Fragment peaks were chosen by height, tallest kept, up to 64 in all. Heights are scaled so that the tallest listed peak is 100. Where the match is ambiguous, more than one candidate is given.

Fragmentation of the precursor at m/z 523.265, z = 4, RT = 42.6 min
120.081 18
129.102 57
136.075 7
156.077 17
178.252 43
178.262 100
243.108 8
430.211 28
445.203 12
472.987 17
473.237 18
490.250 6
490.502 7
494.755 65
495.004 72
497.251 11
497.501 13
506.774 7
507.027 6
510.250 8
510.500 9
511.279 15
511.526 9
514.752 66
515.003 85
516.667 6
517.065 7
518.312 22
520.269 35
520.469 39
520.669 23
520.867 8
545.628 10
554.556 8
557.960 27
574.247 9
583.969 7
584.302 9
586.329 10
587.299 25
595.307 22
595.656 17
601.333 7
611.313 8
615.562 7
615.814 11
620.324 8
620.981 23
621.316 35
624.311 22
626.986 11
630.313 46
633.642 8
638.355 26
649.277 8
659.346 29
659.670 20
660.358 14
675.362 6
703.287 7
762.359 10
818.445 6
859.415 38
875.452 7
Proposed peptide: NPEDGFIKTTKPLDREET
Confidence in the match: 0.90
Explained intensity: 25% | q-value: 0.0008 | Order not fixed by the main ion series: G5-I7, T9-K11, D14-T18
Peaks accounted for:
immonium F	120.081
y7^2+	430.211
y17^4+	494.755
y17^4+ isotope	495.004
y14^3+	545.628
y15^3+	583.969
y15^3+ isotope	584.302
y10^2+	595.307
y16^3+	626.986
y5	649.277
y11^2+	659.346
y6	762.359
y7	859.415
y15^2+	875.452

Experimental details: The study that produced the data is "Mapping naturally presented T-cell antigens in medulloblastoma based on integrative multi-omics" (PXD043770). Sample species: Homo sapiens. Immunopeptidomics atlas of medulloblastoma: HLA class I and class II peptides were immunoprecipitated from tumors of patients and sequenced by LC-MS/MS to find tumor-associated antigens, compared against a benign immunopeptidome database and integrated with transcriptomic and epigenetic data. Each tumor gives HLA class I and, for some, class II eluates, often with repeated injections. Sample details: material: brain tumor tissue; clinical group: medulloblastoma; extract: HLA class II immunoprecipitation (Tü39 and L243). Enzyme field: none; sample not digested. Mass spectrometer Orbitrap Fusion Lumos, fragmentation HCD.